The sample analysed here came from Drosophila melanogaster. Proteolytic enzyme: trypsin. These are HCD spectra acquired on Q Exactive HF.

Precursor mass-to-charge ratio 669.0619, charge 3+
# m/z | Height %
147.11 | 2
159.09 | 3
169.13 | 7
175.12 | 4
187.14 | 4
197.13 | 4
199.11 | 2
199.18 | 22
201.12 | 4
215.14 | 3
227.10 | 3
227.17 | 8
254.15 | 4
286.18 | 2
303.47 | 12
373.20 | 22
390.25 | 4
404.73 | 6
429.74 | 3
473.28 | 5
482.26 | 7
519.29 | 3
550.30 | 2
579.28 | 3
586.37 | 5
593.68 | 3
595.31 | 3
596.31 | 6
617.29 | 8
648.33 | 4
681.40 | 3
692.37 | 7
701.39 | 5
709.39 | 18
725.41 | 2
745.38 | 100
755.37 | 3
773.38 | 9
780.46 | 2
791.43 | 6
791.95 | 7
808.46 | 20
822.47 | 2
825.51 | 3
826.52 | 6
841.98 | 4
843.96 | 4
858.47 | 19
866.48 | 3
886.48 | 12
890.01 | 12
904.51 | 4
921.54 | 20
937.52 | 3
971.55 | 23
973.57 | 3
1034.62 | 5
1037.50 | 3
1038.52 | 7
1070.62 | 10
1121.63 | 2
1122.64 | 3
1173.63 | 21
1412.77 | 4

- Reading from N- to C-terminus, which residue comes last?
  K, that is, lysine.

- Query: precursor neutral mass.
  2004.164 Da, i.e. (m/z − 1.00728) × 3.

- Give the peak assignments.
  147.11 (y1), 169.13 (internal-PV-CO), 197.13 (internal-PV), 199.11 (internal-PE-CO), 199.18 (a2), 227.10 (internal-PE), 227.17 (b2), 254.15 (internal-PVG), 373.20 (y6++), 390.25 (y3), 429.74 (y7++), 482.26 (internal-PVGLD), 519.29 (y4), 596.31 (internal-PVGLDN), 648.33 (y5), 745.38 (y6), 791.95 (y14++), 822.47 (b8), 858.47 (y7), 890.01 (y16++), 971.55 (y8), 1034.62 (b10), 1070.62 (y9), 1412.77 (y12)

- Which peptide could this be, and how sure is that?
  LLPVGLDNLVLIPEESRK
ID confidence: firm

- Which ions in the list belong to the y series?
  y1, y3, y4, y5, y6, y7, y8, y9, y12, y14 and y16.

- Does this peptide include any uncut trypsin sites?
  1, namely after R17.

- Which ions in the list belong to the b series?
  b2, b8 and b10.

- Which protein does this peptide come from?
  Protein hu-li tai shao (hts, Q02645), residues 304 to 321.